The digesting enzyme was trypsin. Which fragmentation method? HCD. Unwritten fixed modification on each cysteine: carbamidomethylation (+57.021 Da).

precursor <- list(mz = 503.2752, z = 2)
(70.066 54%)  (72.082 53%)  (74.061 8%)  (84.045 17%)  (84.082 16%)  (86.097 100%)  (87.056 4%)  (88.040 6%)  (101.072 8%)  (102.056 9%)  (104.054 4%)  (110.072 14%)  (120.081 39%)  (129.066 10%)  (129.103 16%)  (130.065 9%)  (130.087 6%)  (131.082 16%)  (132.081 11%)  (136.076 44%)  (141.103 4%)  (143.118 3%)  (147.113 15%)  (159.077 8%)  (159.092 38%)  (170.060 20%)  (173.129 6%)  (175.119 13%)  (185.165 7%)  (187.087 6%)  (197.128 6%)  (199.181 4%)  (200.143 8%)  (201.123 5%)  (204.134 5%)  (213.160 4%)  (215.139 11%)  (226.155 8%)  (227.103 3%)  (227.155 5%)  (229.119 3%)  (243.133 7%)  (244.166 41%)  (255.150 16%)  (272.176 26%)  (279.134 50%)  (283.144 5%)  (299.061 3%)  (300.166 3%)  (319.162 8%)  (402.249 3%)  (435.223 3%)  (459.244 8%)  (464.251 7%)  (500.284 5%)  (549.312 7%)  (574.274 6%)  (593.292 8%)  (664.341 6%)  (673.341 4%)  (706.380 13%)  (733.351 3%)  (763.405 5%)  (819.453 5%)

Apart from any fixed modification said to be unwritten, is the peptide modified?
Nope.

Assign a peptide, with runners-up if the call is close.
WLIEGYPK 99%

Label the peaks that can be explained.
y1 (147.113) | y2 (244.166) | y4 (464.251) | y5 (593.292) | y6 (706.380) | y7 (819.453) | b2 (300.166) | y1-H2O (129.103) | y1-NH3 (130.087) | y2-H2O (226.155) | a2 (272.176) | internal IE-CO (215.139) | internal IE (243.133) | immonium P (70.066) | immonium E-H2O (84.045) | immonium K-NH3 (84.082) | immonium L/I (86.097) | immonium E (102.056) | immonium Y (136.076) | immonium W (159.092)

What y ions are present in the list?
y1, y2, y4, y5, y6 and y7.

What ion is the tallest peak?
Assignment for m/z 86.097: immonium L/I, i.e. the immonium ion of leucine or isoleucine.

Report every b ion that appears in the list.
b2.